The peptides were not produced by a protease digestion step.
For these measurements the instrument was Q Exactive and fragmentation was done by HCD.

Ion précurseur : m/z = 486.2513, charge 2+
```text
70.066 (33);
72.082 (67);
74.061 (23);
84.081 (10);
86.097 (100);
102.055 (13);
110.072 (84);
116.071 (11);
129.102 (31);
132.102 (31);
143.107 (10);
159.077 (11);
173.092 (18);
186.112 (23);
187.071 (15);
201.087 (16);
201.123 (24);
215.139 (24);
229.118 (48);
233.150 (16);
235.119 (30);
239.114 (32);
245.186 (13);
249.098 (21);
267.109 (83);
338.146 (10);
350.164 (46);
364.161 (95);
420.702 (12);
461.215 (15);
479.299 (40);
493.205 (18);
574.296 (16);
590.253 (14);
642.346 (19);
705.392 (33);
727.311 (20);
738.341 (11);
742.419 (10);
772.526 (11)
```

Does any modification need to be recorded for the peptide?
No.

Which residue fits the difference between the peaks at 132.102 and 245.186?
Difference 113.084, in line with leucine or isoleucine (L/I) (residue mass 113.084).

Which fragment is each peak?
70.066,immonium P
86.097,immonium L/I
102.055,immonium E
110.072,immonium H
132.102,y1
235.119,int. PH
239.114,a2
245.186,y2
249.098,b2-H2O
267.109,b2
364.161,b3
420.702,b7²⁺
461.215,int. PEPH
479.299,y4
493.205,b4
574.296,int. PEPHI
590.253,b5
705.392,y6
727.311,b6

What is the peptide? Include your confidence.
  HEPEPHIL 0.99

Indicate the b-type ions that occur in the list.
b2, b3, b4, b5, b6 and b7.

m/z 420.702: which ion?
The peak at m/z 420.702 comes from b7²⁺, that is, the first 7 residues (HEPEPHI), charge 2+.

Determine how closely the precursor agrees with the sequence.
The mass error is +0.8 ppm, as the calculated m/z is 486.2509.